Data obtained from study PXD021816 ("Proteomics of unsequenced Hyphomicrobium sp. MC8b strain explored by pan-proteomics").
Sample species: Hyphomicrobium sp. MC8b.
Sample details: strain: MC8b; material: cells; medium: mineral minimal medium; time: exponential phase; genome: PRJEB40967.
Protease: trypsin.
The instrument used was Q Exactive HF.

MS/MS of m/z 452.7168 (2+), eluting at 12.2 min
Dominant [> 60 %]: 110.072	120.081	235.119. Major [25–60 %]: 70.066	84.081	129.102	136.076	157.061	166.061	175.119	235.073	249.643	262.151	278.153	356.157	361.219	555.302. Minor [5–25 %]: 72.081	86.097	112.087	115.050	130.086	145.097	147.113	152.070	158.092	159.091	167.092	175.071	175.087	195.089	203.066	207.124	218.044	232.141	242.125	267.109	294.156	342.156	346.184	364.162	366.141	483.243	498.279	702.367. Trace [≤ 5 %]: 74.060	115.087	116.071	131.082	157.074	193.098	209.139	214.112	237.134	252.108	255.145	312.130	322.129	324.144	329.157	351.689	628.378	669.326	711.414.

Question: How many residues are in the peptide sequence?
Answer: It contains 8 residues.

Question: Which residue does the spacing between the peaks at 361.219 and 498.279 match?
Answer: The match is histidine (H): gap 137.060, residue mass 137.059.

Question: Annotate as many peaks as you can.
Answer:
immonium V: 72.081
immonium H: 110.072
immonium R-NH3: 112.087
immonium F: 120.081
y1-NH3: 158.092
internal GH-CO: 167.092
a2: 175.071
y1: 175.119
internal GH: 195.089
b2: 203.066
internal HV-CO: 209.139
internal HV: 237.134
y4^2: 249.643
y2: 262.151
y5^2: 278.153
internal GHV: 294.156
internal FGH: 342.156
y6^2: 351.689
y3: 361.219
y4: 498.279
y5: 555.302
y6: 702.367

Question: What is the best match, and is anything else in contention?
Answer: SDFGHVSR
Posterior probability: 0.99

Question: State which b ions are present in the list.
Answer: b2.

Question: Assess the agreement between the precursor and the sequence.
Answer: The computed m/z is 452.7172; the error is therefore -0.9 ppm.

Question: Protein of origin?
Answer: Pimeloyl-ACP methyl ester carboxylesterase (SAMN04488557_1037, A0A1I7N1N2, Hyphomicrobium facile), residues 305 to 312.

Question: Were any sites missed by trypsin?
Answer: Missed cleavages: none.